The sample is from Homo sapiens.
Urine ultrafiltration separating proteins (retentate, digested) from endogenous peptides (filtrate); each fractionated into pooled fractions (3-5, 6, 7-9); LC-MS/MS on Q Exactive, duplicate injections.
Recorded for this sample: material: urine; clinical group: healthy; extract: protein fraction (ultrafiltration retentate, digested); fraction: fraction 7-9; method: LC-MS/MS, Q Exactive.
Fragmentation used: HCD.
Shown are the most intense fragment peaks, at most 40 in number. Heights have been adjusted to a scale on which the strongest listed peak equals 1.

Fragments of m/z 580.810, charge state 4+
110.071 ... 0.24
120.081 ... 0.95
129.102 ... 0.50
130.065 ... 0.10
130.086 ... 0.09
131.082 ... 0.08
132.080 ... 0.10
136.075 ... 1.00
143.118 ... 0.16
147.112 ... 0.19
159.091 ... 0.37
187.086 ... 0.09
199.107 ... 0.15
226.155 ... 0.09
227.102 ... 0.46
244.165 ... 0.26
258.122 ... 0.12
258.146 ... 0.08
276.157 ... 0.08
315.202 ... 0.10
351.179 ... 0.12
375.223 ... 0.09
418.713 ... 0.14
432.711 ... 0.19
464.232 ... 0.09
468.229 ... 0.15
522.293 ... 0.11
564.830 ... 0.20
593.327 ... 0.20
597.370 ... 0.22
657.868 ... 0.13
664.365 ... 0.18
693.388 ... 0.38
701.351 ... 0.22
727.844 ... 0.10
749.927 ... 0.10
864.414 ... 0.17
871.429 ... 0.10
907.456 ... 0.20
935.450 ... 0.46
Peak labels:
147.112 → y1
244.165 → y2
315.202 → y3
597.370 → y6
564.830 → y10²⁺
657.868 → y11²⁺
693.388 → y12²⁺
749.927 → y13²⁺
129.102 → y1-H2O
130.086 → y1-NH3
226.155 → y2-H2O
131.082 → a2
258.122 → internal AW
258.146 → internal GIS
120.081 → immonium F
136.075 → immonium Y
159.091 → immonium W
Peptide candidates:
1. ASQGISNYLAWFQQKPGKAPK picked at isotope +1 (toss-up)
2. ASQGISN(deam)YLAWFQQKPGKAPK (long shot)
3. ASQ(deam)GISNYLAWFQQKPGKAPK (long shot)
Source protein: Immunoglobulin kappa variable 1-16 (IGKV1-16, P04430)
Protein positions: 47-67
Species: Homo sapiens
Measured neutral mass: 2319.211 Da (M+1 peak)